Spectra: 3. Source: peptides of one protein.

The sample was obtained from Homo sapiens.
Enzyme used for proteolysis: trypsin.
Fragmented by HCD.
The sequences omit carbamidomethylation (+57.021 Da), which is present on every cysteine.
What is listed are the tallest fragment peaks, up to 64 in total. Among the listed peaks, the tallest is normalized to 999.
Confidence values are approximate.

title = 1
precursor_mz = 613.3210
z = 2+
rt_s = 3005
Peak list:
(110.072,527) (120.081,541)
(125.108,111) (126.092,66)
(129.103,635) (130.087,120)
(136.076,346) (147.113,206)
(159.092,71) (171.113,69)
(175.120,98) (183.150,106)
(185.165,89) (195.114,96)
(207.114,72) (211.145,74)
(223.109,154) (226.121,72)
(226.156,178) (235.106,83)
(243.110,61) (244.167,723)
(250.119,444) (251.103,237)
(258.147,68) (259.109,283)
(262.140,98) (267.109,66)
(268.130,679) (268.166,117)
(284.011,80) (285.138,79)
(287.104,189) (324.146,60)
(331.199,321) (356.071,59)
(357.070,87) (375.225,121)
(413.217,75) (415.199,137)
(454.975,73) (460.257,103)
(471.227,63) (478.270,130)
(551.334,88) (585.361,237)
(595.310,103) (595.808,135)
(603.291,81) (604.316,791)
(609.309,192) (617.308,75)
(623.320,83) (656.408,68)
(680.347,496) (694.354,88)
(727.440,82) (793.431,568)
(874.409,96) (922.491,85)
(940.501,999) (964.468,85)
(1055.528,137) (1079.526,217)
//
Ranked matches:
- [Acetyl]-KDFLAMFSPK: very high
Peak labels: 940.501 (y8), 604.316 (p-18^2), 244.167 (y2), 268.130 (b2-18), 129.103 (y1-18), 793.431 (y7), 120.081 (immonium F), 680.347 (y6), 331.199 (y3), 1079.526 (b9), 147.113 (y1), 609.309 (y5), 226.156 (y2-18), 415.199 (b3-18), 1055.528 (y9), 478.270 (y4), 130.087 (y1-17), 460.257 (y4-18), 922.491 (y8-18), 964.468 (b8-18), 171.113 (b1), 258.147 (a2)

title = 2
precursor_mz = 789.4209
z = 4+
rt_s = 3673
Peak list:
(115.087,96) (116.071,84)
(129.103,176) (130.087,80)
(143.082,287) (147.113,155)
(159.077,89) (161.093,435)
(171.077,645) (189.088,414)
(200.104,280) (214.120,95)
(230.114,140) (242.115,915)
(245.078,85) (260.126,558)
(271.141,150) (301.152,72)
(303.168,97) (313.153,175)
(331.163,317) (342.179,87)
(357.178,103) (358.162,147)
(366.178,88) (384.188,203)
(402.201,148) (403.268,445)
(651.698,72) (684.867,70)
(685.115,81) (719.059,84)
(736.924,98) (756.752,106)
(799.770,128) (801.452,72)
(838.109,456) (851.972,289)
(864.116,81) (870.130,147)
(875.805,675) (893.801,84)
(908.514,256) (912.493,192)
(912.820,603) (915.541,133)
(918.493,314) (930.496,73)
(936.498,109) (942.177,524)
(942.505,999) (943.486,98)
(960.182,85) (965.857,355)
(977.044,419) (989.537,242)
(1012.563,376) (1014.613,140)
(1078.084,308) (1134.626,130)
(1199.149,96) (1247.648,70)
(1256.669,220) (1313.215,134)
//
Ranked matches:
- TSAAAQLDELMAHLTEMQAKVAVRADAGKK: very high
Peak labels: 942.505 (y26^3+i), 242.115 (b3-18), 875.805 (y24^3), 171.077 (b2-18), 260.126 (b3), 942.177 (y26^3), 838.109 (y23^3), 403.268 (y4), 161.093 (a2), 977.044 (y18^2), 189.088 (b2), 1012.563 (y19^2), 965.857 (y27^3), 331.163 (b4), 918.493 (y25^3), 1078.084 (y20^2), 851.972 (y16^2), 143.082 (AA internal), 200.104 (AQ internal), 908.514 (y17^2), 989.537 (y28^3), 1256.669 (y23^2), 384.188 (b5-18), 129.103 (y1-18), 313.153 (b4-18), 147.113 (y1), 271.141 (AAQ internal), 402.201 (b5), 358.162 (LDE internal), 1014.613 (y10), 230.114 (SAA internal), 1313.215 (y24^2), 915.541 (y9), 1134.626 (y21^2), 799.770 (y22^3), 756.752 (y21^3), 357.178 (QLD internal), 736.924 (y14^2), 303.168 (a4), 115.087 (AA-28 internal), 1199.149 (y22^2), 214.120 (AAA internal), 159.077 (SA internal), 342.179 (AAAQ internal), 245.078 (DE internal), 719.059 (y20^3), 130.087 (y1-17), 651.698 (y18^3), 801.452 (y15^2), 301.152 (SAAA internal), 1247.648 (y23-18^2)

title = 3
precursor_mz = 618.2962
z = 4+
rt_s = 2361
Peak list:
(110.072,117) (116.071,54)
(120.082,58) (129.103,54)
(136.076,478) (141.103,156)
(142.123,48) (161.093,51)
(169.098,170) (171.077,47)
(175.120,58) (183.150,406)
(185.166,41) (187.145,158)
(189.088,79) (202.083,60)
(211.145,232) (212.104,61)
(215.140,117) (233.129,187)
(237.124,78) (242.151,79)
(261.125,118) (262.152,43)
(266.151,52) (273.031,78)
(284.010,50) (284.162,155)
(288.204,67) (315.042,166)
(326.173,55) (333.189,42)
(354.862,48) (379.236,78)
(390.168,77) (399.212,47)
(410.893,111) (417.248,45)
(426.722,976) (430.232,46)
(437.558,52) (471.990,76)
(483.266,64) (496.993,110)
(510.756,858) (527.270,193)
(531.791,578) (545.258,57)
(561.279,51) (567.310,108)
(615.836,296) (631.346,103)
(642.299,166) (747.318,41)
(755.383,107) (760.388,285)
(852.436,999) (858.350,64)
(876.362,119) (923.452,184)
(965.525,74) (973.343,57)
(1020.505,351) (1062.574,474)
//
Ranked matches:
- STLQDSDEYSNPAPLPLDQHSR: very high
Peak labels: 852.436 (y7), 426.722 (y7^2), 531.791 (y9^2), 136.076 (immonium Y), 1062.574 (y9), 183.150 (PL-28 internal), 615.836 (y11^2), 211.145 (PL internal), 527.270 (y4), 169.098 (PA internal), 642.299 (y5), 187.145 (TL-28 internal), 141.103 (PA-28 internal), 284.162 (b3-18), 876.362 (b8), 215.140 (TL internal), 110.072 (immonium H), 410.893 (y11^3), 567.310 (y10^2), 755.383 (y6), 189.088 (b2), 242.151 (LQ internal), 379.236 (PAPL internal), 965.525 (y8), 483.266 (y8^2), 858.350 (b8-18), 212.104 (NP internal), 202.083 (SN internal), 175.120 (y1), 545.258 (b5), 326.173 (PLD internal), 266.151 (PAP internal), 161.093 (a2), 354.862 (y9^3), 171.077 (b2-18), 399.212 (y3), 430.232 (b4), 262.152 (y2), 747.318 (b7)

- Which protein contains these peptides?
  Leupaxin (LPXN, O60711).

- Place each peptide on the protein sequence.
  STLQDSDEYSNPAPLPLDQHSR (14-35), TSAAAQLDELMAHLTEMQAKVAVRADAGKK (87-116), KDFLAMFSPK (260-269).

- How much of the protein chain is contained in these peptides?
  62/386 residues (16%).